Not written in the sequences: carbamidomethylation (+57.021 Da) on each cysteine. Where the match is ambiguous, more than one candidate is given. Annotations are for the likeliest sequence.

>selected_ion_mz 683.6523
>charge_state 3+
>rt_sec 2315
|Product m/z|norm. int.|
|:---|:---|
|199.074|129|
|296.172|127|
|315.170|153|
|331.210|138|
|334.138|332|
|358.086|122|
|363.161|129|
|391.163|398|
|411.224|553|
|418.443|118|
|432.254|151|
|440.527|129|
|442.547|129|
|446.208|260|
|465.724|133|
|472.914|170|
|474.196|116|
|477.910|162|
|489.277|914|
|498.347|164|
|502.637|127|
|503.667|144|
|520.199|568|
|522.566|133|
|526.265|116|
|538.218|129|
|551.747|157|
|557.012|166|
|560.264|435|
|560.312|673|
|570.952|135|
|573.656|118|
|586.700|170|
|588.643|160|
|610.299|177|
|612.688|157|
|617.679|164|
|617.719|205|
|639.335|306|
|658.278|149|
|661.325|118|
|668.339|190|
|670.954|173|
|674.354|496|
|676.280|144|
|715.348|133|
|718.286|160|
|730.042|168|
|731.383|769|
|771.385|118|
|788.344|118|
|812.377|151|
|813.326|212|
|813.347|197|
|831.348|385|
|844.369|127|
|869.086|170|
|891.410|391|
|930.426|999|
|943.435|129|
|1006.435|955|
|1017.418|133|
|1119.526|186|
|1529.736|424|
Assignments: 331.210 y3 +GVR, 432.254 y4 +T, 489.277 y5 +G, 560.312 y6 +A, 674.354 y7 +N, 731.383 y8 +G, 891.410 y9 +C, 446.208 y9²⁺, 1006.435 y10 +D, 1119.526 y11 +I, 560.264 y11²⁺, 1529.736 y15, 391.163 b4, 520.199 b5 +E, 831.348 b8 +PVD, 930.426 b9 +V, 551.747 y11-NH3²⁺, 813.347 b8-H2O, 334.138 int(GFE), 411.224 int(PVDV), 639.335 int(PVDVID)
Ranking:
* GGFEEPVDVIDCGNAGTGVR, probability 99%
Molecular formula: C85H133N25O32S; Monoisotopic mass: 2047.9269 Da; Precursor error: +4.0 ppm; Share of listed intensity explained: 61%; From protein: 3-phosphoshikimate 1-carboxyvinyltransferase (aroA, B8H6A8); Taxon: Caulobacter vibrioides; Precursor neutral mass: 2047.935 Da; Order not shown by the fragments: G1-E4, P6-D8, G18-R20

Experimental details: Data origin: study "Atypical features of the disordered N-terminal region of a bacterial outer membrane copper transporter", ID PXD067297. The sample under study is from Caulobacter vibrioides NA1000. The proteins were cleaved with trypsin. Instrument = timsTOF Pro.